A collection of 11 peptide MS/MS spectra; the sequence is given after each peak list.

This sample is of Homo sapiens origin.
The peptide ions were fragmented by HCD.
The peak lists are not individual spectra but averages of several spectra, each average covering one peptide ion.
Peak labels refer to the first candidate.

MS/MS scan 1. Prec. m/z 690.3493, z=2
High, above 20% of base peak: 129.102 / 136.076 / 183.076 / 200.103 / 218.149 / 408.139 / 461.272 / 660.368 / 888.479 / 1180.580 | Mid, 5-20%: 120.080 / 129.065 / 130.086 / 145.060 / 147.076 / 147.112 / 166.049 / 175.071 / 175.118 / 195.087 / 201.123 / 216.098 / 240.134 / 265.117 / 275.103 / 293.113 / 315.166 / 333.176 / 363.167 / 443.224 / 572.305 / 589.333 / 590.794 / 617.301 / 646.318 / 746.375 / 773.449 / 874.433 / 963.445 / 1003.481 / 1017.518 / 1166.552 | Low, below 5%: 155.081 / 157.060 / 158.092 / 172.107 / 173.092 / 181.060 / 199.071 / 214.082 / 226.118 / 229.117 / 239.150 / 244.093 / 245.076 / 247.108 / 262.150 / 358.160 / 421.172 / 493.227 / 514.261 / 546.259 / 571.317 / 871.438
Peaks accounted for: 218.15 is y(2), 461.27 is y(4), 589.33 is y(5), 660.37 is y(6), 773.45 is y(7), 888.48 is y(8), 1017.52 is y(9), 1180.58 is y(10), 590.79 is y(10)^2, 200.10 is b(2), 363.17 is b(3), 201.12 is y(2)-NH3, 571.32 is y(5)-H2O, 572.31 is y(5)-NH3, 871.44 is y(8)-NH3, 646.32 is y(11)-NH3^2, 183.08 is b(2)-NH3, 172.11 is a(2), 229.12 is internal-DI, 245.08 is internal-ED, 265.12 is internal-YE-CO, 275.10 is internal-YE-H2O, 293.11 is internal-YE, 358.16 is internal-EDI, 408.14 is internal-YED, 421.17 is internal-QYE, 443.22 is internal-AQRS, 136.08 is imm. Y
Best match: AQYEDIAQRSKA
Match confidence: near certain, 99%
PTMs: none
Chemical formula: C58H94N18O21
Protein: Keratin, type II cytoskeletal 3 (KRT3, P12035)

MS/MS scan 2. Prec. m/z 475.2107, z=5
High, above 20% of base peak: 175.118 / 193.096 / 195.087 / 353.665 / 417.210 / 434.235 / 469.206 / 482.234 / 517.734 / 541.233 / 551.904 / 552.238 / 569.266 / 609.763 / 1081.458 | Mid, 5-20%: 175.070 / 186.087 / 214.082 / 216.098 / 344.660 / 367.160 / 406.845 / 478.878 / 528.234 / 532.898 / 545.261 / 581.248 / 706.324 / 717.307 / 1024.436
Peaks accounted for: 175.12 is y(1), 482.23 is y(4), 569.27 is y(5), 706.32 is y(6), 353.67 is y(6)^2, 469.21 is y(9)^2, 1024.44 is y(10), 1081.46 is y(11), 541.23 is y(11)^2, 609.76 is y(12)^2, 406.85 is y(12)^3, 717.31 is y(14)^2, 532.90 is y(15)^3, 551.90 is y(16)^3, 417.21 is b(5), 545.26 is b(6), 552.24 is y(5)-NH3, 344.66 is y(6)-H2O^2, 528.23 is b(6)-NH3, 175.07 is internal-SS, 186.09 is internal-GQ, 195.09 is internal-HG, 216.10 is internal-QS
Best match: KSGSGQSSGYSQHGSGSSHSSGYR
Match confidence: near certain, 99%
PTMs: none
Chemical formula: C94H142N34O39
Protein: Hornerin (HRNR, Q86YZ3)

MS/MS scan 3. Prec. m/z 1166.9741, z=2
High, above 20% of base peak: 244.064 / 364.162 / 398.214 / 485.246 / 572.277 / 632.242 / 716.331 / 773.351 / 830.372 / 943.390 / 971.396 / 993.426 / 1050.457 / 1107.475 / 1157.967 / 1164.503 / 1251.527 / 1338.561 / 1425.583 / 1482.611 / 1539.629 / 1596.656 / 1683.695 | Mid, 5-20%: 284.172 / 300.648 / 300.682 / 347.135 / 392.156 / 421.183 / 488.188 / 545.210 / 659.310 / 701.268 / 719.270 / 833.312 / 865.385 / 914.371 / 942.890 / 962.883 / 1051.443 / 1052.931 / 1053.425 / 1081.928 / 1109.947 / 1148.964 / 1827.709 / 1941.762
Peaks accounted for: 284.17 is y(2), 398.21 is y(4), 485.25 is y(5), 572.28 is y(6), 659.31 is y(7), 716.33 is y(8), 773.35 is y(9), 830.37 is y(10), 993.43 is y(11), 1050.46 is y(12), 1107.48 is y(13), 1164.50 is y(14), 1251.53 is y(15), 1338.56 is y(16), 1425.58 is y(17), 1482.61 is y(18), 1539.63 is y(19), 1596.66 is y(20), 1683.70 is y(21), 914.37 is y(23)^2, 942.89 is y(24)^2, 1941.76 is y(25), 971.40 is y(25)^2, 1052.93 is y(26)^2, 1109.95 is y(28)^2, 392.16 is b(5), 962.88 is y(25)-NH3^2, 488.19 is b(7)-H2O, 545.21 is b(8)-H2O, 632.24 is b(9)-H2O, 719.27 is b(10)-H2O, 833.31 is b(12)-H2O, 364.16 is a(5), 1157.97 is precursor-H2O^2, 943.39 is y(24)^2 iso1, 1051.44 is y(12) iso1, 1053.43 is y(26)^2 iso1
Best match: GGGGYGGGSSGGGSSSGGGYGGGSSSGGHK
Match confidence: near certain, 99%
PTMs: none
Chemical formula: C90H133N33O41
Protein: Keratin, type I cytoskeletal 10 (KRT10, P13645)

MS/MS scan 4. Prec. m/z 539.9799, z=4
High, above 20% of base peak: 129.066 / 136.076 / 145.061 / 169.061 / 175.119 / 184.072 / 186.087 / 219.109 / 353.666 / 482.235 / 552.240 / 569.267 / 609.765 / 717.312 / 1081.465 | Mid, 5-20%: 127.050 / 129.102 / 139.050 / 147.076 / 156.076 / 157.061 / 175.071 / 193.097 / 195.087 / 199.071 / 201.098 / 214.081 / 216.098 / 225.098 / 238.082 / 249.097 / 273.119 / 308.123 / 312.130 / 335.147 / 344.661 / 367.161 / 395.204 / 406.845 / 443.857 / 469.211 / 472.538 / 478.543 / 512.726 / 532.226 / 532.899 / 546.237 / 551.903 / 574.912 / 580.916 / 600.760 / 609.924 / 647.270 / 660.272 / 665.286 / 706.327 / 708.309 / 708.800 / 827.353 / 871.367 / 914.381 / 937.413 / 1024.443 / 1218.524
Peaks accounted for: 175.12 is y(1), 395.20 is y(3), 482.24 is y(4), 569.27 is y(5), 706.33 is y(6), 353.67 is y(6)^2, 937.41 is y(9), 469.21 is y(9)^2, 1024.44 is y(10), 512.73 is y(10)^2, 1081.47 is y(11), 1218.52 is y(12), 609.77 is y(12)^2, 406.85 is y(12)^3, 717.31 is y(14)^2, 478.54 is y(14)^3, 532.90 is y(15)^3, 827.35 is y(16)^2, 551.90 is y(16)^3, 580.92 is y(17)^3, 914.38 is y(18)^2, 609.92 is y(18)^3, 145.06 is b(2), 552.24 is y(5)-NH3, 344.66 is y(6)-H2O^2, 532.23 is y(11)-H2O^2, 600.76 is y(12)-H2O^2, 665.29 is y(13)-NH3^2, 708.31 is y(14)-H2O^2, 708.80 is y(14)-NH3^2, 127.05 is b(2)-H2O, 184.07 is b(3)-H2O, 312.13 is b(4)-H2O, 147.08 is internal-SS-CO, 157.06 is internal-SS-H2O, 175.07 is internal-SS, 186.09 is internal-GQ, 195.09 is internal-HG, 216.10 is internal-QS, 225.10 is internal-SH, 273.12 is internal-SGQ, 308.12 is internal-SGY, 136.08 is imm. Y
Best match: GSGQSSGYSQHGSGSSHSSGYR
Match confidence: near certain, 99%
PTMs: none
Chemical formula: C85H125N31O36
Protein: Hornerin (HRNR, Q86YZ3)

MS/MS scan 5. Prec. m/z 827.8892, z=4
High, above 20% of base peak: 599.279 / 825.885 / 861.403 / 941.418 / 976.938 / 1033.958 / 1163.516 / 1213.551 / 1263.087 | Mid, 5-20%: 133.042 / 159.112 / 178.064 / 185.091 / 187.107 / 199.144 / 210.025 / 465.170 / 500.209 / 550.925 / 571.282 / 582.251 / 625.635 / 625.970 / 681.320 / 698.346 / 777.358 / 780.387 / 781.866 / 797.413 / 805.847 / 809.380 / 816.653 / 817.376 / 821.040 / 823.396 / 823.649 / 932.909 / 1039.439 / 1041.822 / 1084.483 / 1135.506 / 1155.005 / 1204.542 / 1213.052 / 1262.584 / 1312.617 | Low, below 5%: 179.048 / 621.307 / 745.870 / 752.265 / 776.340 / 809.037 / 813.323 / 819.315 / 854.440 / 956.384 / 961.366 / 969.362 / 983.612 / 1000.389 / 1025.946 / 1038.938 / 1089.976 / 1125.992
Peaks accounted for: 179.05 is y(1), 777.36 is y(14)^2, 825.89 is y(15)^2, 550.93 is y(15)^3, 861.40 is y(16)^2, 941.42 is y(17)^2, 976.94 is y(18)^2, 1033.96 is y(19)^2, 1084.48 is y(20)^2, 1163.52 is y(22)^2, 1213.05 is y(23)^2, 809.04 is y(23)^3, 1262.58 is y(24)^2, 187.11 is b(2), 817.38 is y(15)-NH3^2, 932.91 is y(17)-NH3^2, 1125.99 is y(21)-H2O^2, 1155.01 is y(22)-NH3^2, 1204.54 is y(23)-NH3^2, 1263.09 is b(26)-NH3^2, 159.11 is a(2), 185.09 is internal-PS, 199.14 is internal-VV, 500.21 is internal-PSNSN, 599.28 is internal-PSNSNV, 133.04 is imm. C(cam), 809.38 is y(23)^3 iso1, 1213.55 is y(23)^2 iso1
Best match: SVPSNSNVVVGTTNAC[Carbamidomethyl]APSARVGVC[Carbamidomethyl]GGSC[Carbamidomethyl]KRC[Carbamidomethyl]
Match confidence: very likely, 90%
PTMs: carbamidomethylation on C16, carbamidomethylation on C25, carbamidomethylation on C29 and carbamidomethylation on C32
Chemical formula: C130H222N46O47S4
Protein: Keratin, type II cuticular Hb6 (KRT86, O43790)

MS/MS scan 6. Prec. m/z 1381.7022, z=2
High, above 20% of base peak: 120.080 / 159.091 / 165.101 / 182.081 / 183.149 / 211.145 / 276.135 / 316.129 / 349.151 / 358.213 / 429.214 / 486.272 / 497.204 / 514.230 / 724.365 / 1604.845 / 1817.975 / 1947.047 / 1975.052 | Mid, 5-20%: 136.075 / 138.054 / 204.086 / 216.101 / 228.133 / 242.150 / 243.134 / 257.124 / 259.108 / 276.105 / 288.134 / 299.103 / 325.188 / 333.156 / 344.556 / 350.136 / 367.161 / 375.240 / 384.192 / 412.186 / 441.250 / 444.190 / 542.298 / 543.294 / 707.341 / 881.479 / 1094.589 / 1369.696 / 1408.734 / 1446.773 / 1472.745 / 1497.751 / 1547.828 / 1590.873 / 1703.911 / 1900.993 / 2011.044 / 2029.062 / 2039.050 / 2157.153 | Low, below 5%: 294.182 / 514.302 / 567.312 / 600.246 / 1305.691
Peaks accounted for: 182.08 is y(1), 367.16 is y(3), 514.23 is y(4), 724.37 is y(6), 1446.77 is y(12), 1547.83 is y(13), 1604.85 is y(14), 1703.91 is y(15), 316.13 is b(2), 429.21 is b(3), 542.30 is b(4), 1472.75 is b(12), 2039.05 is b(17), 349.15 is y(3)-H2O, 350.14 is y(3)-NH3, 497.20 is y(4)-NH3, 707.34 is y(6)-NH3, 1900.99 is y(17)-CH4SO, 2029.06 is y(18)-CH4SO, 1408.73 is b(12)-CH4SO, 1975.05 is b(17)-CH4SO, 288.13 is a(2), 514.30 is a(4), 2011.04 is a(17), 183.15 is internal-PI-CO, 211.15 is internal-PI, 228.13 is internal-IN, 242.15 is internal-LQ, 243.13 is internal-EL, 257.12 is internal-QQ, 276.11 is internal-QM[Oxidation], 276.14 is internal-FQ, 325.19 is internal-PIN, 333.16 is internal-FQG, 358.21 is internal-PIF, 486.27 is internal-PIFQ, 543.29 is internal-PIFQG, 567.31 is internal-PINLE, 120.08 is imm. F, 136.08 is imm. Y, 159.09 is imm. W
Best match: WELLQQM[Oxidation]NVGTRPINLEPIFQGY
Match confidence: near certain, 99%
PTMs: oxidation on M7
Chemical formula: C126H192N32O36S
Protein: Keratin, type II cytoskeletal 2 epidermal (KRT2, P35908)

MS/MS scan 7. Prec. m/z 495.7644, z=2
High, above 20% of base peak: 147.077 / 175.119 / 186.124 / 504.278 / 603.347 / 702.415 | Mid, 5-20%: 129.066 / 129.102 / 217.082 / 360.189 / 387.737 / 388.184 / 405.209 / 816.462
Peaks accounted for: 175.12 is y(1), 405.21 is y(3), 504.28 is y(4), 603.35 is y(5), 702.42 is y(6), 816.46 is y(7), 388.18 is b(4), 147.08 is a(2), 360.19 is a(4)
Best match: SSNVVVTER
Match confidence: near certain, 99%
PTMs: none
Chemical formula: C40H71N13O16
Protein: Desmoglein-1 (DSG1, Q02413)

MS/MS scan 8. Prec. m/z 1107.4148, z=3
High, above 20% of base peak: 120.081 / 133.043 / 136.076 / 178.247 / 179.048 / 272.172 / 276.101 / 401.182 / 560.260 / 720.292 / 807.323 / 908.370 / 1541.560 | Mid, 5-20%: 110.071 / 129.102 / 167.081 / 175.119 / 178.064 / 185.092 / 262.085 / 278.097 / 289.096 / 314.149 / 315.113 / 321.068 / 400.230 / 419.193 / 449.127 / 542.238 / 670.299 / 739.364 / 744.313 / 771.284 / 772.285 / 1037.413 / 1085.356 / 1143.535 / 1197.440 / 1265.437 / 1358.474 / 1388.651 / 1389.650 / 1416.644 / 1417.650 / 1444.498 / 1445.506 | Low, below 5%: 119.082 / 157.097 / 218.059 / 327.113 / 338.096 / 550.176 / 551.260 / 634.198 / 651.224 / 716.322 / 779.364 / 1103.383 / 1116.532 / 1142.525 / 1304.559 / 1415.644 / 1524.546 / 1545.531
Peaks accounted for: 175.12 is y(1), 272.17 is y(2), 400.23 is y(3), 560.26 is y(4), 720.29 is y(5), 807.32 is y(6), 908.37 is y(7), 1037.41 is y(8), 1197.44 is y(9), 1444.50 is y(11), 1541.56 is y(12), 771.28 is y(12)^2, 419.19 is internal-PSFS, 449.13 is internal-C[Carbamidomethyl]C[Carbamidomethyl]Q, 634.20 is internal-PSC[Carbamidomethyl]C[Carbamidomethyl]E, 120.08 is imm. F, 133.04 is imm. C(cam), 136.08 is imm. Y, 1445.51 is y(11) iso1
Best match: YPSFSISGTC[Carbamidomethyl]GSSC[Carbamidomethyl]C[Carbamidomethyl]QPSC[Carbamidomethyl]C[Carbamidomethyl]ETSC[Carbamidomethyl]C[Carbamidomethyl]QPR
Match confidence: very likely, 90%
PTMs: carbamidomethylation on C10, carbamidomethylation on C14, carbamidomethylation on C15, carbamidomethylation on C19, carbamidomethylation on C20, carbamidomethylation on C24 and carbamidomethylation on C25
Chemical formula: C128H198N40O50S7
Protein: Keratin-associated protein 1-5 (KRTAP1-5, Q9BYS1)

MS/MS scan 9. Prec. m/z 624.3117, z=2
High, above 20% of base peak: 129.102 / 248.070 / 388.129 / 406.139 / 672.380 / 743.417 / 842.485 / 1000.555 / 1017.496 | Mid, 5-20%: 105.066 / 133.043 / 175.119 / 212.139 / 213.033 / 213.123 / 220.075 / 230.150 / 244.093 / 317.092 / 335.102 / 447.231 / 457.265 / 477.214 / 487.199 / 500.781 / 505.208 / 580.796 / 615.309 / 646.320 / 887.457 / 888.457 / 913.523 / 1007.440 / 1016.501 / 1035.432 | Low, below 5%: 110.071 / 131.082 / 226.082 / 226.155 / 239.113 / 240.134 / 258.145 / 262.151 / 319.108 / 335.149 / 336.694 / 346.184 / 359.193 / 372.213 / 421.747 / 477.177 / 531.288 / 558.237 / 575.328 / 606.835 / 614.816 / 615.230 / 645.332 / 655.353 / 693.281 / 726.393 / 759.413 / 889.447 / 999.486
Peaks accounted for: 175.12 is y(1), 346.18 is y(3), 447.23 is y(4), 575.33 is y(5), 672.38 is y(6), 336.69 is y(6)^2, 743.42 is y(7), 372.21 is y(7)^2, 842.49 is y(8), 421.75 is y(8)^2, 913.52 is y(9), 457.27 is y(9)^2, 1000.56 is y(10), 500.78 is y(10)^2, 580.80 is y(11)^2, 248.07 is b(2), 335.10 is b(3), 406.14 is b(4), 505.21 is b(5), 655.35 is y(6)-NH3, 726.39 is y(7)-NH3, 317.09 is b(3)-H2O, 388.13 is b(4)-H2O, 487.20 is b(5)-H2O, 558.24 is b(6)-H2O, 220.08 is a(2), 477.21 is a(5), 615.31 is precursor-H2O^2, 212.14 is internal-KT-H2O, 226.16 is internal-PK, 230.15 is internal-KT, 240.13 is internal-SAV-H2O, 258.15 is internal-SAV, 319.11 is internal-C[Carbamidomethyl]SA, 133.04 is imm. C(cam)
Best match: SC[Carbamidomethyl]SAVAPKTGNR
Match confidence: near certain, 99%
PTMs: carbamidomethylation on C2
Chemical formula: C49H86N18O18S
Protein: Keratin, type II cuticular Hb5 (KRT85, P78386)

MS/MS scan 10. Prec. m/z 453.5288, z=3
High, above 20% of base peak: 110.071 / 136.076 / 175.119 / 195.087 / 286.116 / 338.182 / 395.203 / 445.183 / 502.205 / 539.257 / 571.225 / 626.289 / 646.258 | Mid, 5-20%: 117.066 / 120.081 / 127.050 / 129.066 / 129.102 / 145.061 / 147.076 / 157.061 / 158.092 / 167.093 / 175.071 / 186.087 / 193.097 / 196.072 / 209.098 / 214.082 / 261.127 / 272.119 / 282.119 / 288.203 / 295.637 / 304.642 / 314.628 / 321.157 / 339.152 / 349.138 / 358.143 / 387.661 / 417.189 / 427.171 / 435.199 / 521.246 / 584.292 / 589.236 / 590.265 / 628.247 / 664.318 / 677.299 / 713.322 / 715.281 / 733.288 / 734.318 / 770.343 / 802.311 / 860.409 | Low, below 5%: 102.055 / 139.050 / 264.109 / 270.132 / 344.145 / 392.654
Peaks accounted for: 175.12 is y(1), 338.18 is y(2), 395.20 is y(3), 539.26 is y(5), 270.13 is y(5)^2, 626.29 is y(6), 713.32 is y(7), 770.34 is y(8), 195.09 is b(2), 282.12 is b(3), 445.18 is b(4), 502.21 is b(5), 589.24 is b(6), 646.26 is b(7), 733.29 is b(8), 158.09 is y(1)-NH3, 321.16 is y(2)-NH3, 435.20 is y(4)-NH3, 521.25 is y(5)-H2O, 261.13 is y(5)-H2O^2, 304.64 is y(6)-H2O^2, 264.11 is b(3)-H2O, 427.17 is b(4)-H2O, 571.23 is b(6)-H2O, 286.12 is b(6)-H2O^2, 628.25 is b(7)-H2O, 314.63 is b(7)-H2O^2, 715.28 is b(8)-H2O, 358.14 is b(8)-H2O^2, 802.31 is b(9)-H2O, 167.09 is a(2), 417.19 is a(4), 117.07 is internal-GS-CO, 127.05 is internal-GS-H2O, 145.06 is internal-GS, 147.08 is internal-SS-CO, 157.06 is internal-SS-H2O, 175.07 is internal-SS, 110.07 is imm. H, 136.08 is imm. Y
Best match: HGSYGSGSSSGGYR
Match confidence: near certain, 99%
PTMs: none
Chemical formula: C55H79N19O22
Protein: Keratin, type II cytoskeletal 1 (KRT1, P04264)

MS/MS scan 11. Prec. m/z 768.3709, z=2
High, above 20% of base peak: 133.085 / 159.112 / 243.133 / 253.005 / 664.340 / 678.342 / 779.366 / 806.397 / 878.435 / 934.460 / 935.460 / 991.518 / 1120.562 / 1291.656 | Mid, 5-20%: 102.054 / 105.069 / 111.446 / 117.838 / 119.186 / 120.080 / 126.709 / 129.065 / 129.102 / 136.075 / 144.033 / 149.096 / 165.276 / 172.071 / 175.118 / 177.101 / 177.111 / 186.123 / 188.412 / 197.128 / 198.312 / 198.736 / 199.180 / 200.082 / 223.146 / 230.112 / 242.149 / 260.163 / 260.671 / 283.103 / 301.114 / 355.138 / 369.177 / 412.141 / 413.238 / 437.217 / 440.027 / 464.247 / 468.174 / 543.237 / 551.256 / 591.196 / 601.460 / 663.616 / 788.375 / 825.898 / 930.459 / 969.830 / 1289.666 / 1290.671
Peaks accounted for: 779.37 is y(7), 878.44 is y(8), 991.52 is y(9), 1120.56 is y(10), 102.05 is imm. E, 120.08 is imm. F
Best match: HFMELVTC[Carbamidomethyl]GLSKN
Match confidence: very likely, 90%
PTMs: carbamidomethylation on C8
Chemical formula: C66H106N18O20S2
Protein: Small ribosomal subunit protein mS31 (MRPS31, Q92665)